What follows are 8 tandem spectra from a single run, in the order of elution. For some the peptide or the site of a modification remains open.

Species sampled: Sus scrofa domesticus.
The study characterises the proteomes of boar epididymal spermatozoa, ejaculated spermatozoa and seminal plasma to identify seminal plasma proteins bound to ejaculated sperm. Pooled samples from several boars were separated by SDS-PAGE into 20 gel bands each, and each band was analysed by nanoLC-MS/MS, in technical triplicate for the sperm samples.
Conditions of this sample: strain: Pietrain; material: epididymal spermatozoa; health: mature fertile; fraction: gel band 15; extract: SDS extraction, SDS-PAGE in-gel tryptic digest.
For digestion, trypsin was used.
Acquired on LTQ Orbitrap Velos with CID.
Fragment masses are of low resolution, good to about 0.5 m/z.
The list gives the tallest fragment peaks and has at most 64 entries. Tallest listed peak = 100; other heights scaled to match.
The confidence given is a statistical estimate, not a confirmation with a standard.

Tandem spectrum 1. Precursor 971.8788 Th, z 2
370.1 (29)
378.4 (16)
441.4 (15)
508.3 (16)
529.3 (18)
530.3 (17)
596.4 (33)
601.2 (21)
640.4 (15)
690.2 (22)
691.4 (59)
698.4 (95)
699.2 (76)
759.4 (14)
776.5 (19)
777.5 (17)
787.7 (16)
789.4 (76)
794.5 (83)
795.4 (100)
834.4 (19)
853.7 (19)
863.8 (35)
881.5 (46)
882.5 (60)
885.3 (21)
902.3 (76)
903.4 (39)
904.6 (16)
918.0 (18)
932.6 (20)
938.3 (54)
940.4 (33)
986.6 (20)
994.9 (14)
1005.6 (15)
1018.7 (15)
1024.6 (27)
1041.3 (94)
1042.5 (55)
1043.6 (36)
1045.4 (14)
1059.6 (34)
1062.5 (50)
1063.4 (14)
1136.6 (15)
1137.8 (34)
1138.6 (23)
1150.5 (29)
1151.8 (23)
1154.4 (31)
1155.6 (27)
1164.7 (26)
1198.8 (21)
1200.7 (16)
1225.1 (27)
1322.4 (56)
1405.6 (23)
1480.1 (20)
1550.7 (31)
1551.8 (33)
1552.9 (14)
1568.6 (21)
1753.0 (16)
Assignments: [(640.4, "y5"), (794.5, "y7 +PG"), (881.5, "y8 +S"), (441.4, "y8^2"), (1041.3, "y9 +C[Carbamidomethyl]"), (1154.4, "y10 +I"), (787.7, "y13^2 +C[Carbamidomethyl]C[Carbamidomethyl]V"), (370.1, "b3 +C[Pyro-carbamidomethyl]PE"), (690.2, "b5 +C[Carbamidomethyl]C[Carbamidomethyl]"), (789.4, "b6 +V"), (902.3, "b7 +I"), (1062.5, "b8 +C[Carbamidomethyl]"), (776.5, "y7-H2O"), (1136.6, "y10-H2O"), (903.4, "b7+i"), (1063.4, "b8+i"), (1155.6, "y10+i")]
Best match: C[Pyro-carbamidomethyl]PEC[Carbamidomethyl]C[Carbamidomethyl]VIC[Carbamidomethyl]SPGTYNSR
Probability: 0.70
Competing matches: none

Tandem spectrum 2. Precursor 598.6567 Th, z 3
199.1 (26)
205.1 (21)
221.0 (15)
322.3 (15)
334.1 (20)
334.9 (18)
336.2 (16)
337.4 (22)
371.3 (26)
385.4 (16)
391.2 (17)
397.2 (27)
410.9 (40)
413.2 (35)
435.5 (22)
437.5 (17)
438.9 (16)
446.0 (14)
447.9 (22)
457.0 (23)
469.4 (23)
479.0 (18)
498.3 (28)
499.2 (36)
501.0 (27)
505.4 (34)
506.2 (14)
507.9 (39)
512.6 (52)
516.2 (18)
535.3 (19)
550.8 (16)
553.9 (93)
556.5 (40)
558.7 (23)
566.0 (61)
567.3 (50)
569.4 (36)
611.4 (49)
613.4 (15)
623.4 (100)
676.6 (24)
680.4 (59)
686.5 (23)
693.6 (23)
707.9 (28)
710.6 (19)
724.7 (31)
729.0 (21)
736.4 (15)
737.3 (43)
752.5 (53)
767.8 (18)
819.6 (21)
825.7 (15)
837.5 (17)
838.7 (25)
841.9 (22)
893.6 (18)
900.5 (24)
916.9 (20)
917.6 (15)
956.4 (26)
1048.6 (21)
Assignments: [(322.3, "y2 +FR"), (469.4, "y3 +F"), (623.4, "y5 +GP"), (752.5, "y6 +E"), (956.4, "y8 +GM[Oxidation]"), (479.0, "y8^2"), (535.3, "y9^2 +L"), (498.3, "b5"), (611.4, "b6 +L"), (724.7, "b7 +L"), (837.5, "b8 +L"), (447.9, "b9^2 +G"), (736.4, "b14^2"), (438.9, "b9-H2O^2"), (512.6, "b10-H2O^2")]
Best match: ARAQALLLGM[Oxidation]EGPFFR picked at isotope +1
Probability: 0.99
Competing matches: none
Molecular formula: C81H129N23O21S

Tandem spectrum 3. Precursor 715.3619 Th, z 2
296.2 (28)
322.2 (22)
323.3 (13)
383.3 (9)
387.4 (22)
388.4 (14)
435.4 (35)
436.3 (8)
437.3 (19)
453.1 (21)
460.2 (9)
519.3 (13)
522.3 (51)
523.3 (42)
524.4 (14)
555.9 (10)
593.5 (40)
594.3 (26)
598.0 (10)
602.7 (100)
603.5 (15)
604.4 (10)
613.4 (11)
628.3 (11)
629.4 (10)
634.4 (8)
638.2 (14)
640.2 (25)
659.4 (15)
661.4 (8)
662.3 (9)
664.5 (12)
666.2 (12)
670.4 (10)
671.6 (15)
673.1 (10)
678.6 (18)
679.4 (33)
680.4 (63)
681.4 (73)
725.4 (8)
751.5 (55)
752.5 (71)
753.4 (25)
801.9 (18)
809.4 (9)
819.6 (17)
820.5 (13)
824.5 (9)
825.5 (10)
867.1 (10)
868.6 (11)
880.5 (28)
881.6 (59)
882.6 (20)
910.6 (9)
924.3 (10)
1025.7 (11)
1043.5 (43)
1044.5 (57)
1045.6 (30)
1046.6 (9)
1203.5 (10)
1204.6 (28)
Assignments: [(322.2, "y2 +FR"), (435.4, "y3 +L"), (593.5, "y5 +AS"), (680.4, "y6 +S"), (751.5, "y7 +A"), (880.5, "y8 +E"), (1043.5, "y9 +Y"), (1203.5, "y10 +C[Carbamidomethyl]"), (602.7, "y10^2"), (387.4, "b3 +LLC[Carbamidomethyl]"), (679.4, "b5 +YE"), (661.4, "b5-H2O"), (522.3, "y4 or y9^2"), (436.3, "y3+i")]
Best match: LLC[Carbamidomethyl]YEASASLFR
Probability: 0.99
Competing matches: none
Molecular formula: C64H100N16O19S

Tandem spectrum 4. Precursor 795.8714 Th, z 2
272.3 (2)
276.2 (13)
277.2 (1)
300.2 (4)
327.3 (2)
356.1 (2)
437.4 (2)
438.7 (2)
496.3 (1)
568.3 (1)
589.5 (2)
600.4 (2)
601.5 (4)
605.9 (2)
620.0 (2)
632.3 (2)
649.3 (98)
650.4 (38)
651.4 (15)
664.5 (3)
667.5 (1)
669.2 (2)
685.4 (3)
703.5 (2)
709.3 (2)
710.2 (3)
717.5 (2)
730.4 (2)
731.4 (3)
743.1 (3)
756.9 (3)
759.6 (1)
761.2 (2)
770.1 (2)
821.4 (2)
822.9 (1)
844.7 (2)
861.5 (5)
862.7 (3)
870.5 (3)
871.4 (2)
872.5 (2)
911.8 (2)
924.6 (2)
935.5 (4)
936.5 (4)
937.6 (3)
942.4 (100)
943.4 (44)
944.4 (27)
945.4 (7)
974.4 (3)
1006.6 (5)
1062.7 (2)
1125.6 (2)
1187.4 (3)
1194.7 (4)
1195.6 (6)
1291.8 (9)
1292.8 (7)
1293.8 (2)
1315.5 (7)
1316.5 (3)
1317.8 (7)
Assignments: [(276.2, "y2 +TR"), (649.3, "y5 +PFE"), (861.5, "y7 +PD"), (974.4, "y8 +L"), (1194.7, "y10 +GY"), (1291.8, "y11 +P"), (300.2, "b2 +C[Pyro-carbamidomethyl]R"), (942.4, "b8"), (1315.5, "b11 +PFE"), (632.3, "y5-NH3"), (272.3, "a2"), (650.4, "y5+i"), (943.4, "b8+i"), (1292.8, "y11+i"), (1316.5, "b11+i")]
Best match: C[Pyro-carbamidomethyl]RPGYLPDPFETR
Probability: 0.75
Competing matches: none

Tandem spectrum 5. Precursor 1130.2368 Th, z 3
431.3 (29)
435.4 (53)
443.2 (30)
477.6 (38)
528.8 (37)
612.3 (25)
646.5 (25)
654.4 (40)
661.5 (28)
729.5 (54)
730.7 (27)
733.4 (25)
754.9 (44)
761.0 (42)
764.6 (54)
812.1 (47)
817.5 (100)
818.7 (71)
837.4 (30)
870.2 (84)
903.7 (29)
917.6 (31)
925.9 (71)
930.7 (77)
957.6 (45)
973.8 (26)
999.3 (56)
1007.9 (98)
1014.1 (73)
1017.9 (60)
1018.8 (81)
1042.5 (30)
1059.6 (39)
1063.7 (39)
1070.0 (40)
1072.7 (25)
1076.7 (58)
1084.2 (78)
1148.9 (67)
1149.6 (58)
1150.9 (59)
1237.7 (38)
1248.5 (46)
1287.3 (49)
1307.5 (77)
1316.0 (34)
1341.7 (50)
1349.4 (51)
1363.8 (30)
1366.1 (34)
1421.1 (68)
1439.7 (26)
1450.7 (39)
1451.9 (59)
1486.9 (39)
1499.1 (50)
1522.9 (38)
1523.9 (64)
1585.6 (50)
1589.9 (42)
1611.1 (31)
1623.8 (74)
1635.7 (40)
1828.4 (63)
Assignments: [(817.5, "y8"), (930.7, "y9 +I"), (1017.9, "y10 +S"), (1148.9, "y11 +M"), (1363.8, "y13 +QS"), (1450.7, "y14 +S"), (646.5, "b5"), (733.4, "b6 +S"), (1439.7, "b12-NH3")]
Best match: QQC[Carbamidomethyl]DNSHKTPFISPLLASQSMSIGTQIGTLK picked at isotope +1
Probability: 0.40
Competing matches: QQC[Carbamidomethyl]DN[Deamidated]SHKTPFISPLLASQSMSIGTQIGTLK, probability 0.20; QQ[Deamidated]C[Carbamidomethyl]DNSHKTPFISPLLASQSMSIGTQIGTLK, probability 0.05; Q[Deamidated]QC[Carbamidomethyl]DNSHKTPFISPLLASQSMSIGTQIGTLK, probability 0.05

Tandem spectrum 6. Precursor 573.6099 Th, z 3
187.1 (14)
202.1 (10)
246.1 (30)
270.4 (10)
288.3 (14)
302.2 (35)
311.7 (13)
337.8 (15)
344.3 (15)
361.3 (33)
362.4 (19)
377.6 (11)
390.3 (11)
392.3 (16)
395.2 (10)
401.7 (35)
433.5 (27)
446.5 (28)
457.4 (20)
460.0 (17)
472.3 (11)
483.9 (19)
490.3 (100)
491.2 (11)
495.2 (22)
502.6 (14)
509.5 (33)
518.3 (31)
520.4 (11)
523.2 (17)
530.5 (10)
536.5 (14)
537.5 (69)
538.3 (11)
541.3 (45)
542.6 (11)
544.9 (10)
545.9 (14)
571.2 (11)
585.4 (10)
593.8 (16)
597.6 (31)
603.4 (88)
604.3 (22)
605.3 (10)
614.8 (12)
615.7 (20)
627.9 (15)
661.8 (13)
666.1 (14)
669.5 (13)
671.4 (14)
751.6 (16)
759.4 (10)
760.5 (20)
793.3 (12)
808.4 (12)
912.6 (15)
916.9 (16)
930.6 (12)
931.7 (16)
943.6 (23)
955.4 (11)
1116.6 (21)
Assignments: [(288.3, "y2 +IR"), (751.6, "y6"), (523.2, "y8^2 +MM[Dioxidation]"), (1116.6, "y9 +A"), (490.3, "b4"), (603.4, "b5 +L"), (302.2, "b5^2"), (542.6, "b9^2"), (585.4, "b5-H2O"), (472.3, "b4-H2O or y4-NH3"), (615.7, "y10^2 or b10^2"), (491.2, "b4+i"), (604.3, "b5+i")]
Best match: VYQVLAMM[Dioxidation]DFNSIR
Probability: 0.30
Competing matches: DTFNHLTTWLEDAR, probability 0.15; ETFNHLTSWLEDAR, probability 0.10; VYQVLAM[Dioxidation]MDFNSIR, probability 0.10

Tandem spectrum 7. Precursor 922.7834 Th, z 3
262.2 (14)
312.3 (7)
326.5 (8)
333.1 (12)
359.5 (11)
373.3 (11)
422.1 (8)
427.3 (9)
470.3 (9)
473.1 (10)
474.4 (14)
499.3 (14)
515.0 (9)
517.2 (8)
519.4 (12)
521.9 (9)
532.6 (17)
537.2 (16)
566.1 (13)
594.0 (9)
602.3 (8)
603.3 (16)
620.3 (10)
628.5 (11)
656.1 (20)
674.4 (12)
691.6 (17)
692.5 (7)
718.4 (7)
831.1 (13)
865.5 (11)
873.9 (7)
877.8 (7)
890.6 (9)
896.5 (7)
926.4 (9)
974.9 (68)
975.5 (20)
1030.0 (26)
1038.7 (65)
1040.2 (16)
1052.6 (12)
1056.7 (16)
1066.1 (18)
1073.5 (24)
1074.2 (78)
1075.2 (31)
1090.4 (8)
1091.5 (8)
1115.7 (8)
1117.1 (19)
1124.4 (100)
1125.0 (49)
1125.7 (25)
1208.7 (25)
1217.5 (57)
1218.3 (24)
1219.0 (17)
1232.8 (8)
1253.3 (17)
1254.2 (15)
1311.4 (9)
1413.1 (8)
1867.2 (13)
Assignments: [(359.5, "y6^2"), (1073.5, "y9 +QID"), (537.2, "y9^2"), (594.0, "y10^2 +L"), (974.9, "y17^2"), (1038.7, "y18^2 +Q"), (1074.2, "y19^2 +A"), (1124.4, "y20^2 +T"), (1217.5, "y21^2 +W"), (1253.3, "y22^2 +A"), (262.2, "b2 +FN"), (333.1, "b3 +A"), (519.4, "b4 +W"), (620.3, "b5 +T"), (1219.0, "b22^2"), (1056.7, "y9-NH3"), (1115.7, "y20-H2O^2"), (1208.7, "y21-H2O^2"), (602.3, "b5-H2O"), (603.3, "b5-NH3"), (674.4, "b6-NH3"), (1090.4, "b10-NH3")]
Best match: FNAWTAQSNSASEWLQIDLGSQ[Deamidated]RR
Probability: 0.70
Competing matches: FNAWTAQSNSASEWLQ[Deamidated]IDLGSQRR, probability 0.15
Localization is not certain.

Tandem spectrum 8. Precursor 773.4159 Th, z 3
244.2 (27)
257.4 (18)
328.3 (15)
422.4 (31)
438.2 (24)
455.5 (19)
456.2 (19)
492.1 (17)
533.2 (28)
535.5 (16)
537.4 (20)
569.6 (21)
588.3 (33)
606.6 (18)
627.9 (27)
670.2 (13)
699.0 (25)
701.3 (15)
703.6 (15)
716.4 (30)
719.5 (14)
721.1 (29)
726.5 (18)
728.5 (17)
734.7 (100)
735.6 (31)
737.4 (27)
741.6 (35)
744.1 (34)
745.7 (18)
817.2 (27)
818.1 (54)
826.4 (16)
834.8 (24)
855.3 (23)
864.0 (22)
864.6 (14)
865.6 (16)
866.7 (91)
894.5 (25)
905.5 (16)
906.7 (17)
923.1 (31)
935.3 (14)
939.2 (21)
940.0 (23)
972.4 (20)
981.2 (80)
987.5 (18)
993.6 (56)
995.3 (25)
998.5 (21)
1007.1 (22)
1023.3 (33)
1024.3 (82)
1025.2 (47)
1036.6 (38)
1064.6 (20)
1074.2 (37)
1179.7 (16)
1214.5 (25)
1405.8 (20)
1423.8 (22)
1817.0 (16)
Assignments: [(422.4, "y3 +FKK"), (535.5, "y4 +L"), (606.6, "y5 +A"), (864.6, "y7 +EE"), (993.6, "y8 +E"), (1064.6, "y9 +A"), (533.2, "y9^2"), (1179.7, "y10 +N[Deamidated]"), (866.7, "y15^2"), (981.2, "y17^2 +DI"), (1074.2, "y19^2 +VS"), (627.9, "b12^2"), (257.4, "y2-H2O"), (456.2, "b5-NH3"), (894.5, "b9-H2O"), (940.0, "b18-H2O^2")]
Best match: NGVSDIVKVNLN[Deamidated]AEEEALFKK
Probability: 0.65
Competing matches: N[Deamidated]GVSDIVKVNLNAEEEALFKK, probability 0.15; NGVSDIVKVN[Deamidated]LNAEEEALFKK, probability 0.10
Localization is not certain.